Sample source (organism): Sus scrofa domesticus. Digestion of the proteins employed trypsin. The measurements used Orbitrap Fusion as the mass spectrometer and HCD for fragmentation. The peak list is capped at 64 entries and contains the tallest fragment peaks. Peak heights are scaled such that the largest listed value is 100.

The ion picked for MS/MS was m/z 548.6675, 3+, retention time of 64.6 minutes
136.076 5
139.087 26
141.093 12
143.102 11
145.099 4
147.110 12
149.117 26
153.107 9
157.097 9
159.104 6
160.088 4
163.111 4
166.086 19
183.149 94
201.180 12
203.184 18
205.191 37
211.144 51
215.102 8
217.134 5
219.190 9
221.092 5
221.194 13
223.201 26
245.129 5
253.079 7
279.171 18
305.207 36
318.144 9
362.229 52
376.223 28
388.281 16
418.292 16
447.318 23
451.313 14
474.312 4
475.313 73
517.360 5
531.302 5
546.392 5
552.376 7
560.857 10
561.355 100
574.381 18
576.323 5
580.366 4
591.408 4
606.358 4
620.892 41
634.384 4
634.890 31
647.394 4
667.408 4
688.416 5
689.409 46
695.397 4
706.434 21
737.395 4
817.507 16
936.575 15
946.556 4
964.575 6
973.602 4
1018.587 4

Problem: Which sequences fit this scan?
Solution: (+304.21)-GLVDK(+304.21)FPLF (0.99)

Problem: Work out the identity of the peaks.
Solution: {"166.086": "y1", "279.171": "y2", "362.229": "b1", "376.223": "y3", "447.318": "a2", "475.313": "b2", "546.392": "a3", "561.355": "b5²⁺", "574.381": "b3", "634.890": "b6²⁺", "647.394": "internal VDK(+304.21)", "689.409": "b4", "695.397": "internal DK(+304.21)F"}